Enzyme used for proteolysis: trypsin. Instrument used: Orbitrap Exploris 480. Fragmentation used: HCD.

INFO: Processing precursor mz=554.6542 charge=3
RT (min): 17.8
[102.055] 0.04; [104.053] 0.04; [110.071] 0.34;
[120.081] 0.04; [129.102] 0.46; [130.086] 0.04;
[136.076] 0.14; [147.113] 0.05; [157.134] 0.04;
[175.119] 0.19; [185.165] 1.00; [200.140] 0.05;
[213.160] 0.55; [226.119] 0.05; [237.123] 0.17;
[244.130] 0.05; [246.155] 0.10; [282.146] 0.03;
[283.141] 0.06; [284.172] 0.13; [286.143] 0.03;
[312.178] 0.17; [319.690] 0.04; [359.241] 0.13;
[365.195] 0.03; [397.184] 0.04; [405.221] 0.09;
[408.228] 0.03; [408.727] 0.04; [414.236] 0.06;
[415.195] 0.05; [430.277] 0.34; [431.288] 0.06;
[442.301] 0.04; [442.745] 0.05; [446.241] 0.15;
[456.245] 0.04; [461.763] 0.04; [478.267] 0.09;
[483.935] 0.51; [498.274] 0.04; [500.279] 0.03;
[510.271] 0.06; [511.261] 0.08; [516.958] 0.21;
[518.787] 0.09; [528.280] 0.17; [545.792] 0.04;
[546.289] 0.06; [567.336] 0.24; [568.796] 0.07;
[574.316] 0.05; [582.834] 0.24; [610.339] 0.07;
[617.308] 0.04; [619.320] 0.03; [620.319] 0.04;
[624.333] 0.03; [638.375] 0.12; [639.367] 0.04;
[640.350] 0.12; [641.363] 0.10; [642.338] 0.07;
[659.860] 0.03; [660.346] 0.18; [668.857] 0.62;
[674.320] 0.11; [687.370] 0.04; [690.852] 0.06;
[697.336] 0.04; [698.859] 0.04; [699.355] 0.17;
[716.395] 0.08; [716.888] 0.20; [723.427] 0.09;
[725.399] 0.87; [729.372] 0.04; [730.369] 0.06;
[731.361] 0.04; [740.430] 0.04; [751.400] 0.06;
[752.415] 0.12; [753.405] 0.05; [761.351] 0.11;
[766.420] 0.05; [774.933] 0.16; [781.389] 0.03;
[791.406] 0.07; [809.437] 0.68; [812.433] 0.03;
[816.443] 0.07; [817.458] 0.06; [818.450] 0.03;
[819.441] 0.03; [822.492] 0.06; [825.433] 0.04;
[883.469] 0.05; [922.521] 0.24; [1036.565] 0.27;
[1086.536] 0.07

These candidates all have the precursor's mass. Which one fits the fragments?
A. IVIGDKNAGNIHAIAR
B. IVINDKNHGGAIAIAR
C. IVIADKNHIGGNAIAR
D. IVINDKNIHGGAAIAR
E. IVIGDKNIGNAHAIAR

(E)
b and y ions with a match: 17 for A, 8 for B, 8 for C, 9 for D and 22 for E.

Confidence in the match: 99%
Annotated peaks: 175.12 -> y1; 246.16 -> y2; 359.24 -> y3; 430.28 -> y4; 567.34 -> y5; 284.17 -> y5^2; 638.38 -> y6; 319.69 -> y6^2; 752.42 -> y7; 809.44 -> y8; 405.22 -> y8^2; 922.52 -> y9; 461.76 -> y9^2; 1036.57 -> y10; 518.79 -> y10^2; 582.83 -> y11^2; 640.35 -> y12^2; 668.86 -> y13^2; 446.24 -> y13^3; 725.40 -> y14^2; 483.94 -> y14^3; 774.93 -> y15^2; 516.96 -> y15^3; 213.16 -> b2; 740.43 -> b7; 510.27 -> y10-NH3^2; 574.32 -> y11-NH3^2; 660.35 -> y13-NH3^2; 716.40 -> y14-H2O^2; 716.89 -> y14-NH3^2; 766.42 -> y15-NH3^2; 185.17 -> a2; 244.13 -> internal DK; 414.24 -> internal IGDK; 415.20 -> internal GDKN; 110.07 -> Imm-H